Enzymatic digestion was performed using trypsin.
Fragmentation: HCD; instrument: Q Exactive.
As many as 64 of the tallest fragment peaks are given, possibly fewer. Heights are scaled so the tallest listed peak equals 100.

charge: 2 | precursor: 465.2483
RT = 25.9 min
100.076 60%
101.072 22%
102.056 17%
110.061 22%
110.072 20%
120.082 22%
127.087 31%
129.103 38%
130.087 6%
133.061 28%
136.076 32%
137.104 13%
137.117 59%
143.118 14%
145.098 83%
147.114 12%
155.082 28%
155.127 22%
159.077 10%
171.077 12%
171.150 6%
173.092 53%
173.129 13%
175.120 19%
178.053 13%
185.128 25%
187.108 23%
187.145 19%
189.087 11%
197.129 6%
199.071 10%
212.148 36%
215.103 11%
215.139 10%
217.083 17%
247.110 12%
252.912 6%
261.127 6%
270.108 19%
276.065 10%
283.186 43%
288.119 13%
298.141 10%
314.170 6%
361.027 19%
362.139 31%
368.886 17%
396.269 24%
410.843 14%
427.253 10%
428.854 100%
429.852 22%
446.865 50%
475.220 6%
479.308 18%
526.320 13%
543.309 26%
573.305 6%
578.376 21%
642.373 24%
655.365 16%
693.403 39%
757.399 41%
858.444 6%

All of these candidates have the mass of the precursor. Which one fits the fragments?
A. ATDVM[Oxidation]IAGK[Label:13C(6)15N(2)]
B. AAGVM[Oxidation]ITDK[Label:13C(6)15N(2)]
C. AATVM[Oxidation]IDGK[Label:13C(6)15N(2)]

ATDVM[Oxidation]IAGK[Label:13C(6)15N(2)], labeled A. Count of matched b and y ions: 10 for A, 2 for B and 3 for C.

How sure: almost certain, 99%
Ions assigned: 155.13 (y1), 212.15 (y2), 283.19 (y3), 396.27 (y4), 543.31 (y5), 642.37 (y6), 757.40 (y7), 858.44 (y8), 173.09 (b2), 288.12 (b3), 137.12 (y1-H2O), 479.31 (y5-CH4SO), 578.38 (y6-CH4SO), 693.40 (y7-CH4SO), 155.08 (b2-H2O), 270.11 (b3-H2O), 145.10 (a2), 362.14 (DVM[Oxidation] internal), 475.22 (DVM[Oxidation]I internal)